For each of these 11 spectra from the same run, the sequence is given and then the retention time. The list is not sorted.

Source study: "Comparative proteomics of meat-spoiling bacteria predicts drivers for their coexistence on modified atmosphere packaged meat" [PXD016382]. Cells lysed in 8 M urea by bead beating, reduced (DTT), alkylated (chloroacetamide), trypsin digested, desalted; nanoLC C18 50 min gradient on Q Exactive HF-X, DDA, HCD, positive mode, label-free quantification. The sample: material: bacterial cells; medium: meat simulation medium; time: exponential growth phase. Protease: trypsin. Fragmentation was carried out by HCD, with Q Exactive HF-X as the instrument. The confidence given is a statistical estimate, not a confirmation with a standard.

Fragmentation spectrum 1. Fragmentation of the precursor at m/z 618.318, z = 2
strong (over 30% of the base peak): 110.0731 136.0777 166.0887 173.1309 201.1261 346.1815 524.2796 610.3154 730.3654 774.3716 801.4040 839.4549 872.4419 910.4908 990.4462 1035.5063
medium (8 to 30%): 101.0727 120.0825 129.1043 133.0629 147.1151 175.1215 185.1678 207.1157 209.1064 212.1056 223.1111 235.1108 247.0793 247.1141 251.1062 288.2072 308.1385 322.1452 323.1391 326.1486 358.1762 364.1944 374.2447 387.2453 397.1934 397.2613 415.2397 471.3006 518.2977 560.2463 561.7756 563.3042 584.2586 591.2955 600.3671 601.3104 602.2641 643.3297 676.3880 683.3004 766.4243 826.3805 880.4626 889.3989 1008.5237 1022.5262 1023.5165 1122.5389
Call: ISYAASMDHLK [secure]
Assigned peaks:
136.08 imm Y
801.40 y7
872.44 y8
730.37 y6
201.13 b2
110.07 imm H
173.13 a2
1035.51 y9
346.18 b3-18
1122.54 y10
129.10 y1-18
322.15 SYA internal
397.26 y3
147.12 y1
643.33 y5
561.78 y10^2
364.19 b3
tR = 37.5 min

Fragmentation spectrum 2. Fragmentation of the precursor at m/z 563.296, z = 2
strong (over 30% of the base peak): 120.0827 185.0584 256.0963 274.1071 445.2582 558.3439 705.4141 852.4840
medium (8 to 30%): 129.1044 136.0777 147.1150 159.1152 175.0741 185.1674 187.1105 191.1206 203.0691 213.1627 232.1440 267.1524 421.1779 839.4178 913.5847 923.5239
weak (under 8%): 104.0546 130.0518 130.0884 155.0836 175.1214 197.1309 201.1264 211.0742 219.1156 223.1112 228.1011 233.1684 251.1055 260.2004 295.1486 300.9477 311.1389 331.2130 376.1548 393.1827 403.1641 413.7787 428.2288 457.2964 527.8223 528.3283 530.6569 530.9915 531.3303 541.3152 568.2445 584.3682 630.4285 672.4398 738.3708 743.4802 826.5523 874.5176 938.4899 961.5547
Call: DSAFFINVGR [secure]
Assigned peaks:
705.41 y6
256.10 b3-18
558.34 y5
852.48 y7
120.08 imm F
185.06 b2-18
445.26 y4
274.11 b3
203.07 b2
175.07 a2
923.52 y8
191.12 AF-28 internal
421.18 b4
232.14 y2
267.15 FF-28 internal
175.12 y1
331.21 y3
219.12 AF internal
295.15 FF internal
393.18 a4
428.23 y4-17
403.16 b4-18
568.24 b5
541.32 y5-17
Probable co-eluting peptide: YSMALLEVAK, charge 2, m/z 562.81; its peaks: y1 147.12, b2 251.11, y6 672.44, y7 743.48, y8 874.52, y9 961.55
tR = 53.3 min

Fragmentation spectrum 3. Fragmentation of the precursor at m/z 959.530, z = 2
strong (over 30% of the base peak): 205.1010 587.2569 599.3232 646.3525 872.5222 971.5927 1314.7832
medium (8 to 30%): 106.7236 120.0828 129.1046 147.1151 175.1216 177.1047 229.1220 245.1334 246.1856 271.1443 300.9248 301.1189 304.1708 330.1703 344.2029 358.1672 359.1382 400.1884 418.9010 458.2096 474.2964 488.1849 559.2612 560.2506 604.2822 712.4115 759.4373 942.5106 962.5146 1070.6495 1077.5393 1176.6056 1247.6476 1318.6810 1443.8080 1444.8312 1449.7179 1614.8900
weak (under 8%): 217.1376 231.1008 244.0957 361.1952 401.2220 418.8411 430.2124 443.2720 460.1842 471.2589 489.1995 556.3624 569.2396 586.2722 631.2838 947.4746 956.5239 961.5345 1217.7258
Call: GFVGNEPFVVLLGDDIVK [secure]
Assigned peaks:
1314.78 y12
646.35 y6
872.52 y8
587.26 b6-17
971.59 y9
205.10 b2
759.44 y7
604.28 b6
177.10 a2
458.21 b5-17
304.17 b3
120.08 imm F
1614.89 y15
1443.81 y13
400.19 VGNE internal
344.20 PFV internal
229.12 DI internal
301.12 GNE internal
147.12 y1
271.14 VGN internal
245.13 PF internal
246.19 y2
129.10 y1-18
474.30 y4
1070.65 y10
443.27 PFVV internal
1217.73 y11
361.20 b4
947.47 b9
586.27 b6-18
244.10 NE internal
217.14 PF-28 internal
tR = 66.8 min

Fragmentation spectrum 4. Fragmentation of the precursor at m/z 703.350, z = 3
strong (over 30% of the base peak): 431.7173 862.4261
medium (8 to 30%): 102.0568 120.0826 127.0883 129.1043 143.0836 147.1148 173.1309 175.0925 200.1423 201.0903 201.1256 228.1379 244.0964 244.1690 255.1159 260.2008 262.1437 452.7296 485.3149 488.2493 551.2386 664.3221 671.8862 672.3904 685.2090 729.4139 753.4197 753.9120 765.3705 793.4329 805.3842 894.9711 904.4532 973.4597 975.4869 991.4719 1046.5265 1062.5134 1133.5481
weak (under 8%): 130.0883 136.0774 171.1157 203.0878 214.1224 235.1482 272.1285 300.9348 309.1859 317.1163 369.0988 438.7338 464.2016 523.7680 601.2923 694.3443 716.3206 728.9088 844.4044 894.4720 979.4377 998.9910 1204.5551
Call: DDKFELGVAAAEPTISSDDK [secure]
Assigned peaks:
862.43 y8
431.72 y8^2
551.24 y5
488.25 b9^2
904.45 b8
805.38 b7
975.49 b9
129.10 y1-18
1062.51 y10
147.11 y1
452.73 b8^2
991.47 y9
201.09 AE internal
664.32 y6
143.08 AA internal
102.06 imm E
173.13 IS-28 internal
120.08 imm F
228.14 GVA internal
1046.53 b10
765.37 y7
201.13 IS internal
262.14 y2
1133.55 y11
973.46 y9-18
464.20 y4
523.77 b10^2
171.12 LG internal
601.29 PTISSD internal
130.09 y1-17
272.13 AAE internal
214.12 AAA internal
tR = 48.5 min

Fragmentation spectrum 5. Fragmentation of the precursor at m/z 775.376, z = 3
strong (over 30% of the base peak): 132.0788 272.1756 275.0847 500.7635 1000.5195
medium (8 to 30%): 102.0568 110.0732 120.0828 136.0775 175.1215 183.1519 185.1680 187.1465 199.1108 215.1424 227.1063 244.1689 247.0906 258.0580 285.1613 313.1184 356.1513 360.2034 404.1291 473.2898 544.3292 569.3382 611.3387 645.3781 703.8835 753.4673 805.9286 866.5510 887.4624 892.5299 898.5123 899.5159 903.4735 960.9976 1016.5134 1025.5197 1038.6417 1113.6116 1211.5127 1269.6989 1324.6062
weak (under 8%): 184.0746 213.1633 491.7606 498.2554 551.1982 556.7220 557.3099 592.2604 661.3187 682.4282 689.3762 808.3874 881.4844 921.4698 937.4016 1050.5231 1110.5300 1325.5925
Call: NC(cam)EFYGFHGVLPEETALGQR [secure]
Assigned peaks:
1000.52 y9
275.08 b2
500.76 y9^2
1025.52 y18^2
1113.61 y10
404.13 b3
961.00 y17^2
645.38 y6
1269.70 y12
360.20 y3
473.29 y4
903.47 y8
887.46 y16^2
703.88 y13^2
227.11 PE internal
544.33 y5
175.12 y1
1016.51 y18-18^2
110.07 imm H
247.09 a2
1324.61 b11
356.15 PEE internal
120.08 imm F
1211.51 b10
136.08 imm Y
258.06 b2-17
805.93 y15^2
185.17 VL-28 internal
102.06 imm E
199.11 PE-28 internal
556.72 b9^2
491.76 y9-18^2
213.16 VL internal
551.20 b4
557.31 y10^2
tR = 52.8 min

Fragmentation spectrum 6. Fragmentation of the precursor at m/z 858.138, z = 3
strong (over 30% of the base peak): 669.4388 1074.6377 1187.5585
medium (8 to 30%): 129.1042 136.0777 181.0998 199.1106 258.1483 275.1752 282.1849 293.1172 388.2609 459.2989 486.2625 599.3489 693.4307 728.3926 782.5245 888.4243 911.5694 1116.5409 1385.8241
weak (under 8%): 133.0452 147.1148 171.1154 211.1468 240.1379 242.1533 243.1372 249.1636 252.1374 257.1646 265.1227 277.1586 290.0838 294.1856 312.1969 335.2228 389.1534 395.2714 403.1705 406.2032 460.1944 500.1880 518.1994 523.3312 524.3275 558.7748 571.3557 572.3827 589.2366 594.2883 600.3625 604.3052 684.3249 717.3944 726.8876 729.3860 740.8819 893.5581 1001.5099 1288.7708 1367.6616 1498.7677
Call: KEEVIEC(cam)IDAPTLYEIPLALQK [secure]
Assigned peaks:
669.44 y6
1074.64 y9
911.57 y8
782.52 y7
599.35 b5
181.10 PT-18 internal
1116.54 b9
136.08 imm Y
293.12 YE internal
459.30 y4
728.39 b6
388.26 y3
282.18 PLA internal
199.11 PT internal
129.10 y1-18
888.42 b7
275.18 y2
1385.82 y12
486.26 b4
258.15 b2
523.33 PLALQ internal
1001.51 b8
1367.66 b12-18
604.31 PTLYE internal
294.19 PTL-18 internal
389.15 C(cam)ID internal
171.12 PT-28 internal
406.20 LYE internal
1498.77 b13
395.27 IPLA internal
147.11 y1
1288.77 y11
133.05 imm C(cam)
312.20 PTL internal
335.22 y6^2
740.88 b13-18^2
249.16 LY-28 internal
717.39 PTLYEI internal
257.16 y2-18
558.77 b9^2
277.16 LY internal
290.08 EC(cam) internal
240.14 b2-18
243.14 IE internal
403.17 IEC(cam) internal
594.29 b10^2
242.15 LQ internal
518.20 EC(cam)ID internal
572.38 y5
893.56 y8-18
265.12 YE-28 internal
571.36 a5
460.19 C(cam)IDA internal
211.15 IP internal
tR = 59.3 min

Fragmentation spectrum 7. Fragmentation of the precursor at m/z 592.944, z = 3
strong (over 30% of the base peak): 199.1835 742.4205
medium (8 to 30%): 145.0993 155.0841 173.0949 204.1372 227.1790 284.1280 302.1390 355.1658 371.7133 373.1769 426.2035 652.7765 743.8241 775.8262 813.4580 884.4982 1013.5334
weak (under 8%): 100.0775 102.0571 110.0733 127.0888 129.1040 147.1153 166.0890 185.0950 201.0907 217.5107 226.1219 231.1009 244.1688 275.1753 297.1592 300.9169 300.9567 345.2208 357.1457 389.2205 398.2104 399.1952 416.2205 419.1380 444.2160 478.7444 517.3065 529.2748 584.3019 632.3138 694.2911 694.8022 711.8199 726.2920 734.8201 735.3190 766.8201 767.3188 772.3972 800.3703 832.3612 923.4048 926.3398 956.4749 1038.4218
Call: IIVM(ox)HEDGSM(ox)NENAGK [secure]
Assigned peaks:
199.18 a2
775.83 y14^2
743.82 y14-64^2
227.18 b2
652.78 y12^2
204.14 y2
129.10 y1-18
832.36 y15^2
632.31 y6
800.37 y15-64^2
389.22 y4
147.12 y1
102.06 imm E
726.29 y13^2
767.32 y14-17^2
110.07 imm H
694.80 b12^2
275.18 y3
923.40 y9
694.29 y13-64^2
766.82 y14-18^2
Probable co-eluting peptide: ATEAAPQATTPK, charge 2, m/z 593.32; its peaks: b2 173.09, y2 244.17, b3 302.14, y3 345.22, b4 373.18, b5 444.22, y5 517.31, y7 742.42, y8 813.46, y9 884.50
tR = 25.0 min

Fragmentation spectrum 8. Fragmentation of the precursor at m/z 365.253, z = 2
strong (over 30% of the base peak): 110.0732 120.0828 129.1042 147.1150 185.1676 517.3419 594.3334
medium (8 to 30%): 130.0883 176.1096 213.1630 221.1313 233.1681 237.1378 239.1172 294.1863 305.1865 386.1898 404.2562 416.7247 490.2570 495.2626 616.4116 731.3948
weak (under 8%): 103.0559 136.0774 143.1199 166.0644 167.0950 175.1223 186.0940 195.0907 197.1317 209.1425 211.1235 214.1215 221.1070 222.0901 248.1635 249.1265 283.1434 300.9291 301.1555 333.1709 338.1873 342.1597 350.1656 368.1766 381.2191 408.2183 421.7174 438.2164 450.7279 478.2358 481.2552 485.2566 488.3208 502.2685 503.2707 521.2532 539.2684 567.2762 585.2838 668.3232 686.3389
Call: IVLVGTK [secure]
Assigned peaks:
185.17 a2
517.34 y5
129.10 y1-18
147.12 y1
130.09 y1-17
305.19 y3
213.16 b2
616.41 y6
404.26 y4
248.16 y2
Probable co-eluting peptide: LFTHVNSFK, charge 3, m/z 364.87; its peaks: y2 294.19, y3 381.22, y4 495.26, y5 594.33, y6 731.39
tR = 37.4 min

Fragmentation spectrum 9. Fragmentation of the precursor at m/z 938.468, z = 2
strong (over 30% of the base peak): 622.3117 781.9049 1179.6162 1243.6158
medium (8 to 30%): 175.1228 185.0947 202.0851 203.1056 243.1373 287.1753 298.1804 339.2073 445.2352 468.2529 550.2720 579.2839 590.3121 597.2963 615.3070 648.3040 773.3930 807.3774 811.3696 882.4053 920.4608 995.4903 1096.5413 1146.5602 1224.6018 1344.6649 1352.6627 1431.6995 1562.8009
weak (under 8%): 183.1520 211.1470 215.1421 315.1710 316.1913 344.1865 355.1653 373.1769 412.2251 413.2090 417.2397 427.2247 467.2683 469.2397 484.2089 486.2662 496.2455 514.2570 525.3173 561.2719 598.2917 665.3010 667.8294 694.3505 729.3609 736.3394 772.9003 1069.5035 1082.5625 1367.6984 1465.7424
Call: TTLESTPPELAADIM(ox)DR [secure]
Assigned peaks:
1243.62 y11
622.31 y11^2
1179.62 y11-64
298.18 b3-18
445.24 b4
597.30 PELAAD internal
1146.56 y10
243.14 LE internal
615.31 b6-18
590.31 y11-64^2
1431.70 y13
550.27 y4
807.38 y7
185.09 b2-18
175.12 y1
203.11 b2
1344.66 y12
920.46 y8
736.34 y6
316.19 b3
215.14 TL internal
427.22 b4-18
417.24 a4
514.26 b5-18
665.30 y5
344.19 TLE internal
1367.70 y13-64
1082.56 y10-64
Probable co-eluting peptide: SGGLPLQQTLAYSQEER, charge 2, m/z 938.98; its peaks: b3 202.09, b4 315.17, b5 412.23, y4 561.27, y5 648.30, y6 811.37, y7 882.41, y8 995.49, y9 1096.54, y10 1224.60, y11 1352.66, y12 1465.74, y13 1562.80
tR = 49.8 min

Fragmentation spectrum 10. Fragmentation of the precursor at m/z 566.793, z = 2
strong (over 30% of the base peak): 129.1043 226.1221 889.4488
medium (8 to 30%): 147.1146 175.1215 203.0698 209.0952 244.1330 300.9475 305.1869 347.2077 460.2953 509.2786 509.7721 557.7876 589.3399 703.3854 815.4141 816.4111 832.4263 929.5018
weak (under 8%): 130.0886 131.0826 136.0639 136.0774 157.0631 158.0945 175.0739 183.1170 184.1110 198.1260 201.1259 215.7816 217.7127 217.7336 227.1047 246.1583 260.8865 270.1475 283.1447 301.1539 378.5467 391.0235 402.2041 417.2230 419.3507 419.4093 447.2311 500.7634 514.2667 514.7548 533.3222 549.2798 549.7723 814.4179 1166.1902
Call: DKGENELTAR [secure]
Assigned peaks:
889.45 y8
226.12 b2-18
509.28 y9^2
703.39 y6
557.79 parent-18^2
244.13 b2
832.43 y7
460.30 y4
347.21 y3
175.12 y1
589.34 y5
227.10 b2-17
500.76 y9-17^2
246.16 y2
301.15 b3
814.42 y7-18
158.09 y1-17
283.14 b3-18
tR = 25.4 min

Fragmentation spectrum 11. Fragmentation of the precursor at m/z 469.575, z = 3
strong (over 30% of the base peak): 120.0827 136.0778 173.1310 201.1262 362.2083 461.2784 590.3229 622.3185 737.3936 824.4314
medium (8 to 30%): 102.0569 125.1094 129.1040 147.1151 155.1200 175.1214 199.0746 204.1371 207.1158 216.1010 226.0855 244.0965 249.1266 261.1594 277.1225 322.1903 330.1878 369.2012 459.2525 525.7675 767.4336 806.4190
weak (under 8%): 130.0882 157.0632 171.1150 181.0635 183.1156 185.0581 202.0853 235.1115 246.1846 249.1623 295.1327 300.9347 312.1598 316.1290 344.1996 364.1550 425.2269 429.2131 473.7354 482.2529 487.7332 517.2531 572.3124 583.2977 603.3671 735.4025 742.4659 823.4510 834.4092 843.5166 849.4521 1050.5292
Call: NEISNNLYHFR [probable]
Assigned peaks:
120.08 imm F
136.08 imm Y
622.32 y4
216.10 a2
459.25 y3
525.77 y8^2
244.10 b2
322.19 y2
175.12 y1
226.09 b2-18
102.06 imm E
735.40 y5
517.25 y8-17^2
849.45 y6
482.25 y7^2
425.23 y6^2
316.13 SNN internal
1050.53 y8
473.74 y7-17^2
429.21 ISNN internal
tR = 42.3 min